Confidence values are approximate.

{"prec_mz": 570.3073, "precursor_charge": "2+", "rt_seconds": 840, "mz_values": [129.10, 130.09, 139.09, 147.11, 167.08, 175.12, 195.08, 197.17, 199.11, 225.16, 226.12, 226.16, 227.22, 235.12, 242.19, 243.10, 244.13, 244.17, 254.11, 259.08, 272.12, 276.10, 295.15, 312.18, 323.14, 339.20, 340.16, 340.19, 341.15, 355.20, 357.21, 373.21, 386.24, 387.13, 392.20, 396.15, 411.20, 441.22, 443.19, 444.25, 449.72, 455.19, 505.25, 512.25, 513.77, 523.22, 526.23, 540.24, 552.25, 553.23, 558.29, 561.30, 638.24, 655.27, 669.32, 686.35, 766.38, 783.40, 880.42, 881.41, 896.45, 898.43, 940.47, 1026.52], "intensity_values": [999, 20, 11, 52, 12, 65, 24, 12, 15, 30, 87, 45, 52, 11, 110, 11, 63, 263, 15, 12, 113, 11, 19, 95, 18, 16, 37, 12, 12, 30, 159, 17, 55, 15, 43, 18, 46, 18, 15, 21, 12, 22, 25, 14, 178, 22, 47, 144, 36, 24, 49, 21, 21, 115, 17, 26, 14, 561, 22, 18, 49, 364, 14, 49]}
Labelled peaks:
- y1 +K, 147.11
- y2 +P, 244.17
- y3 +E, 373.21
- y4 +A, 444.25
- y5 +N, 558.29
- y6 +Q, 686.35
- y7 +P, 783.40
- y7^2+, 392.20
- y8 +D, 898.43
- y8^2+, 449.72
- y9 +K, 1026.52
- y9^2+, 513.77
- b2 +IK, 242.19
- b3 +D, 357.21
- b8, 896.45
- y1-H2O, 129.10
- y1-NH3, 130.09
- y2-H2O, 226.16
- y3-H2O, 355.20
- y6-NH3, 669.32
- y7-NH3, 766.38
- y8-H2O, 880.42
- y8-NH3, 881.41
- y9-NH3^2+, 505.25
- b2-NH3, 225.16
- b3-H2O, 339.20
- b3-NH3, 340.19
- parent-H2O^2+, 561.30
- internal PQ, 226.12
- internal KD, 244.13
- internal PQN, 340.16
- internal DPQ, 341.15
- internal PQNA, 411.20
- internal QNAE, 443.19
- internal DPQN, 455.19
- internal PQNAE, 540.24
Potential peptides:
* IKDPQNAEPK (firm, 99%)
Formula: C49H82N14O17 | Monoisotopic mass: 1138.5982 Da | Precursor mass error: +1.6 ppm | Protein: Zgc:174935 protein (zgc:174935, A8WGR0) | Stretches of unproven order: none

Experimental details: Sample: Danio rerio. Cleavage enzyme: trypsin. Note that fragmentation was by HCD.